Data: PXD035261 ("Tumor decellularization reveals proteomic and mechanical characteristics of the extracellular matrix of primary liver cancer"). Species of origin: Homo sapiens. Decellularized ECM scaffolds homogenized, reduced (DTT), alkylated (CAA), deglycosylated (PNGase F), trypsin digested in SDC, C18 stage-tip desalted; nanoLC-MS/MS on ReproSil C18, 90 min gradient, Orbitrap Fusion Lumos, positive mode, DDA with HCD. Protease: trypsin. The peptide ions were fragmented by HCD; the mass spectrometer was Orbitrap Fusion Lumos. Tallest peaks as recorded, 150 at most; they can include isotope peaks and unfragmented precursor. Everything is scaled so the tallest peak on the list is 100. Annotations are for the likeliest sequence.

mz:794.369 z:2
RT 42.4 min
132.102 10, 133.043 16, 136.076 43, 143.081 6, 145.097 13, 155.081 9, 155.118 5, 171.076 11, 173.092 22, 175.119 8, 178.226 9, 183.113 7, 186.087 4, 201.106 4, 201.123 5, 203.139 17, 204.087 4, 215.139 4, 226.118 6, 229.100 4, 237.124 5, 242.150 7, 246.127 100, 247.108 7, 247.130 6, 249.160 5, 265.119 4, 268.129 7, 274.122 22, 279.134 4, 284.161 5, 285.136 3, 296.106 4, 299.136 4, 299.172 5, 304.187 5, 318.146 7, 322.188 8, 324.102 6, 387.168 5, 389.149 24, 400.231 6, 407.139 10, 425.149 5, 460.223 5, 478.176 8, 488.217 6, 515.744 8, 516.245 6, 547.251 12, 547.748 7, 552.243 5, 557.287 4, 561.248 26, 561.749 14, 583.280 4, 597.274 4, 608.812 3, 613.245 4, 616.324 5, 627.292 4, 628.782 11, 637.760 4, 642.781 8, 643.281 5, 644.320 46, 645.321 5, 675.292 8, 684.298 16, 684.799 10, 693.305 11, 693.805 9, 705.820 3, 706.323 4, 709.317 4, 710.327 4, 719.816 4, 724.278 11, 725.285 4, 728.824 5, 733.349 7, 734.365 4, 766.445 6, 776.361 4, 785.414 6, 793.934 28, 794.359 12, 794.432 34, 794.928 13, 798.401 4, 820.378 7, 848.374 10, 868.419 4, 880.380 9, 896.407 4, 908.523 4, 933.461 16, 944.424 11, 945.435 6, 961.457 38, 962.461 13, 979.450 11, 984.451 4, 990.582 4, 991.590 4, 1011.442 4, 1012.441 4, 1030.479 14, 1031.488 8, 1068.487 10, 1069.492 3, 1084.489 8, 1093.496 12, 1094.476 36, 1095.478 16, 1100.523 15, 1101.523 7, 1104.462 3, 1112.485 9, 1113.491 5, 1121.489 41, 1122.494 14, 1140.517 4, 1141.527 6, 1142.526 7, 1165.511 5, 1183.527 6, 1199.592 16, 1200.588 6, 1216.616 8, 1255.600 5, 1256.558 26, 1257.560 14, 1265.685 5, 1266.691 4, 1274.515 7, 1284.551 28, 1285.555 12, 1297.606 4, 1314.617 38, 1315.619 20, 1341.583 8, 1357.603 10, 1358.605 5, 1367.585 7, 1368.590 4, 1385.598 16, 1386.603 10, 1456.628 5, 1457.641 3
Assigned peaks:
132.102 → y1
133.043 → a1
136.076 → Imm-Y
145.097 → int TA-CO
155.081 → int PG
173.092 → int TA
203.139 → y2
237.124 → int YT-CO
246.127 → a2
247.108 → int YT-H2O
247.130 → a2 isotope
265.119 → int YT
274.122 → b2
296.106 → int YC[+57.0215]-CO
304.187 → y3
318.146 → int PGY
324.102 → int YC[+57.0215]
389.149 → b3
407.139 → int C[+57.0215]YT-H2O
425.149 → int C[+57.0215]YT
460.223 → a4
478.176 → int PGYC[+57.0215]
488.217 → b4
552.243 → b9-H2O^2
561.248 → b9^2
561.749 → b9^2 isotope
616.324 → a5
642.781 → b10^2
643.281 → b10^2 isotope
644.320 → b5
645.321 → b5 isotope
684.298 → b11-H2O^2
684.799 → b11-H2O^2 isotope
693.305 → b11^2
693.805 → b11^2 isotope
719.816 → b12-H2O^2
728.824 → b12^2
798.401 → b7
933.461 → a8
944.424 → y8
945.435 → y8 isotope
961.457 → b8
962.461 → b8 isotope
1093.496 → a9
1100.523 → y9
1101.523 → y9 isotope
1104.462 → b9-NH3
1121.489 → b9
1122.494 → b9 isotope
1199.592 → y10
1200.588 → y10 isotope
1256.558 → a10
1257.560 → a10 isotope
1284.551 → b10
1285.555 → b10 isotope
1314.617 → y11
1315.619 → y11 isotope
1357.603 → a11
1358.605 → a11 isotope
1367.585 → b11-H2O
1368.590 → b11-H2O isotope
1385.598 → b11
1386.603 → b11 isotope
1456.628 → b12
1457.641 → b12 isotope
Candidates:
1. C[+57.0215]IDVRPGYC[+57.0215]YTAL (confidence 99%)
Mods: carbamidomethylation on C1 and carbamidomethylation on C9
Calculated monoisotopic mass: 1586.7221 Da
Matched intensity: 60%
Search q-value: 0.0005
Cleavage: one end was not made by the enzyme
Residues the ladder does not order: C1-I2, P6-G7